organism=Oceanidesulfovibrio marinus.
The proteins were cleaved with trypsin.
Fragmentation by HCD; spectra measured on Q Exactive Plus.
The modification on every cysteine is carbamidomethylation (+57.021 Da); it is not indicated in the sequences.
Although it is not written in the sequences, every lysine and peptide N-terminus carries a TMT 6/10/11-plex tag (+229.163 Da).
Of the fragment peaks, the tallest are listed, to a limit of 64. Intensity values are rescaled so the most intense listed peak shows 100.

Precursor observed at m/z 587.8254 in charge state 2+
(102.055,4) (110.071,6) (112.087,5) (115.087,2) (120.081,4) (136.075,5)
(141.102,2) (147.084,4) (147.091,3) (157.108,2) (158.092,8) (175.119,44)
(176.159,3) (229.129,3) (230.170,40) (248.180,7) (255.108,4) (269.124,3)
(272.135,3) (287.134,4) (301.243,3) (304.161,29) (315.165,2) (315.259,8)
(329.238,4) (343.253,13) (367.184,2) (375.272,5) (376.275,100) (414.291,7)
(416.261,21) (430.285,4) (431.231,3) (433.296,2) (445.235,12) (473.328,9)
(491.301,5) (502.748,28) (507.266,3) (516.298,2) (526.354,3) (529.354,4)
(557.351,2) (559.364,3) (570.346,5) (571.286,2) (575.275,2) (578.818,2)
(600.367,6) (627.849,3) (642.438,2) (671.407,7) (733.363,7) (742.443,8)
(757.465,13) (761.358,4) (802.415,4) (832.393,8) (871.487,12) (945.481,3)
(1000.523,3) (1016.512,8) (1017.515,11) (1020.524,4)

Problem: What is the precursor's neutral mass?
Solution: 1173.636 Da. Working: subtract the proton mass 1.00728 from the m/z, then multiply by 2.

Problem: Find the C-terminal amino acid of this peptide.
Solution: R, that is, arginine.

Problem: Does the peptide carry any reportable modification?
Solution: The answer is no.

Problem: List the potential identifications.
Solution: LAWAAEER [0.99]

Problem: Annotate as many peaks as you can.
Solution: immonium E 102.055; immonium R-NH3 112.087; y1-H2O 157.108; y1-NH3 158.092; y1 175.119; cleaved tag 230.170; y2-NH3 287.134; y2 304.161; a1 315.259; b1 343.253; b2 414.291; y5 575.275; parent-H2O²⁺ 578.818; b3 600.367; b4 671.407; b5 742.443; y6 761.358; y7 832.393; b6 871.487; b7 1000.523